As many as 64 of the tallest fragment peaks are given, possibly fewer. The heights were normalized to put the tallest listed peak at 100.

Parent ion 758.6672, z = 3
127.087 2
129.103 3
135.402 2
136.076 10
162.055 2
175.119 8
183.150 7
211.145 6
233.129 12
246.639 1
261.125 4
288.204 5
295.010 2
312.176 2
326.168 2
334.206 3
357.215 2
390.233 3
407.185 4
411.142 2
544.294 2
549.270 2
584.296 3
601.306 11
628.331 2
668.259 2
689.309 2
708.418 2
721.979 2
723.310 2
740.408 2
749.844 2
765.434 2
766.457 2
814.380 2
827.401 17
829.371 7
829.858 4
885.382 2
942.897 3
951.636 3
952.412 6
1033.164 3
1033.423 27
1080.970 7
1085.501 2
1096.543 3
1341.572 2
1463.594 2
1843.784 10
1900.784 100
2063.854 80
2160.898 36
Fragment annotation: 175.12 -> y1 +R, 544.29 -> y5, 601.31 -> y6 +G, 827.40 -> y8 +PE, 1341.57 -> y12, 1843.78 -> y16, 1900.78 -> y17 +G, 2063.85 -> y18 +Y, 2160.90 -> y19 +P, 1080.97 -> y19(2+), 211.15 -> b2 +LP, 942.90 -> b17(2+), 183.15 -> a2, 233.13 -> int(PY-28), 261.13 -> int(PY), 136.08 -> imm Y
Proposed sequence: LPYGGQ[Deamidated]C[Carbamidomethyl]RPC[Carbamidomethyl]PC[Carbamidomethyl]PEGPGSQR
Match confidence: 0.90
PTMs: deamidation on Q6, carbamidomethylation on C7, carbamidomethylation on C10 and carbamidomethylation on C12
Protein match: Laminin subunit beta-2 (LAMB2, P55268)
Order taken from the database: G5-R8, P9-C12, P13-E14, P16-G17, S18-Q19

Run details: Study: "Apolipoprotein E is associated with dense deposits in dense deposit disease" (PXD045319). Organism of origin: Homo sapiens. Conditions of this sample: material: laser-microdissected glomeruli (FFPE kidney biopsy). The peptides come from proteins digested with trypsin.